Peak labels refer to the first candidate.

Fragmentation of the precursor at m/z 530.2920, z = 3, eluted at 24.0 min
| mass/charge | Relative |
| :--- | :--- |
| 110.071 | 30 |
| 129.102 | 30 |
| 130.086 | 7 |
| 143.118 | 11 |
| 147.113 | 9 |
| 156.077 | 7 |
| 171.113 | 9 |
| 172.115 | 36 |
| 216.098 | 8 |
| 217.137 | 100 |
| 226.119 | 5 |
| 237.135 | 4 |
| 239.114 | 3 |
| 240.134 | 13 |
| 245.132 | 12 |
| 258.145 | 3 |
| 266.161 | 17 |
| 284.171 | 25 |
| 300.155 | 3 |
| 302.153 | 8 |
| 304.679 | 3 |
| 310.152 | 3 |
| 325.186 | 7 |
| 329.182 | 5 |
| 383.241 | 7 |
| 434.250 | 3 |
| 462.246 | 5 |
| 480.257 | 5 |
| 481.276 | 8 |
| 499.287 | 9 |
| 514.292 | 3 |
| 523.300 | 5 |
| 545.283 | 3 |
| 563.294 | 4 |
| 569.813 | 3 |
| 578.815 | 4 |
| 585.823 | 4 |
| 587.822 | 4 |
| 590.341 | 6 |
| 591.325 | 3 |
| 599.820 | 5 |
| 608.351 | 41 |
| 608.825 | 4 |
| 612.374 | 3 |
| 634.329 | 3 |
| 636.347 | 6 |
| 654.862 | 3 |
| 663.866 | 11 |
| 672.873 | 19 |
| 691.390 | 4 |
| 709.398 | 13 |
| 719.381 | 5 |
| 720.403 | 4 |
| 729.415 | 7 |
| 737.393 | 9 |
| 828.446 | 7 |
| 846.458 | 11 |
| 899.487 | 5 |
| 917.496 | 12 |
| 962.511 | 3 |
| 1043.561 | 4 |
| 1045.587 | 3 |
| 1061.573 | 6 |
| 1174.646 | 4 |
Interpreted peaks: 147.113 (y1) | 284.171 (y2) | 383.241 (y3) | 608.351 (y5) | 304.679 (y5++) | 709.398 (y6) | 846.458 (y7) | 917.496 (y8) | 1045.587 (y9) | 523.300 (y9++) | 587.822 (y10++) | 672.873 (y12++) | 729.415 (y13++) | 245.132 (b2) | 302.153 (b3) | 129.102 (y1-H2O) | 130.086 (y1-NH3) | 266.161 (y2-H2O) | 591.325 (y5-NH3) | 691.390 (y6-H2O) | 828.446 (y7-H2O) | 899.487 (y8-H2O) | 514.292 (y9-H2O++) | 578.815 (y10-H2O++) | 663.866 (y12-H2O++) | 720.403 (y13-H2O++) | 217.137 (a2) | 143.118 (LG-CO internal) | 171.113 (LG internal) | 226.119 (PQ internal) | 237.135 (VH internal) | 239.114 (HT internal) | 240.134 (EK-H2O internal) | 258.145 (EK internal) | 300.155 (GLE internal) | 310.152 (AHT internal) | 325.186 (PQV internal) | 329.182 (EKA internal) | 462.246 (PQVH internal) | 110.071 (H immonium)
Candidate sequences:
  MLGLEKAHTPQVHK | 0.99
Formula: C70H117N21O19S | Calculated monoisotopic mass: 1587.8555 Da | Error: -0.9 ppm | Cleavages seen: 12 of 13 | Observed mass: 1587.854 Da | Order taken from the database: P10-Q11

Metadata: Conditions of this sample: run type: standard. Fragmentation method: HCD. These are synthetic peptides, not a digest.